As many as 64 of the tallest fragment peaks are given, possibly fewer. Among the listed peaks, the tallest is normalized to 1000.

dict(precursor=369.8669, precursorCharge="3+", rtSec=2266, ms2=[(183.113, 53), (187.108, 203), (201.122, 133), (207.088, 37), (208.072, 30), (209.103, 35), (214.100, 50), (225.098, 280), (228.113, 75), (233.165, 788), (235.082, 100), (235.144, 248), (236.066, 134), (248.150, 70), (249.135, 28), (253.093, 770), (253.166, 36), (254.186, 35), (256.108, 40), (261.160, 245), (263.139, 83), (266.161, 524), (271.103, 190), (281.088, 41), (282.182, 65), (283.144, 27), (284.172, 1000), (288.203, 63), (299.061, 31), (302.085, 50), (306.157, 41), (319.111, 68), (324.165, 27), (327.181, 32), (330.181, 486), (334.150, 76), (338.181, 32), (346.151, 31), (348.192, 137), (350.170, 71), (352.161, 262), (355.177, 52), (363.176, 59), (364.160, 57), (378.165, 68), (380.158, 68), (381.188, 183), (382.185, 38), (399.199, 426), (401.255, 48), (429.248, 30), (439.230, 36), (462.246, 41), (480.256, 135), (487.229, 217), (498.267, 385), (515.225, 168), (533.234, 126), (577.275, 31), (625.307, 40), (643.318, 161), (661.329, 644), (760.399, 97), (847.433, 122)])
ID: FLSVYVDHK, probability 0.99
Modifications: none; Chemical formula: C53H78N12O14; Calculated monoisotopic mass: 1106.5760 Da; Bonds covered: 6 of 8; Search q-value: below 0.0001; Organism: Leishmania mexicana; Observed mass: 1106.579 Da; Order not shown by the fragments: F1-L2, H8-K9
Peaks accounted for: y2 284.172, a2 233.165, int DH 253.093, y5 661.329, y2-18 266.161, b3-18 330.181, y3 399.199, y4 498.267, int DH-28 225.098, int VDH 352.161, int VY-28 235.144, b2 261.160, int SV 187.108, y3-18 381.188, int YVDH 515.225, y5-18 643.318, b3 348.192, y4-18 480.256, int LS 201.122, y7 847.433, y6 760.399, int VY 263.139, int SVY 350.170, int YVD 378.165, int LS-18 183.113, b4-18 429.248

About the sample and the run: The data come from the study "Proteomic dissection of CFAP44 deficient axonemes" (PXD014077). Sample source (organism): Leishmania mexicana MHOM/GT/2001/U1103. Sample conditions: strain: MHOM/GT/2001/U1103 Cas9 T7; material: flagellar skeletons (axonemes) of promastigotes; genotype: parental (Cas9 T7); extract: detergent- and salt-insoluble flagellar skeleton fraction. Enzyme used for proteolysis: trypsin. Instrument used: Q Exactive. Fragmentation used: HCD.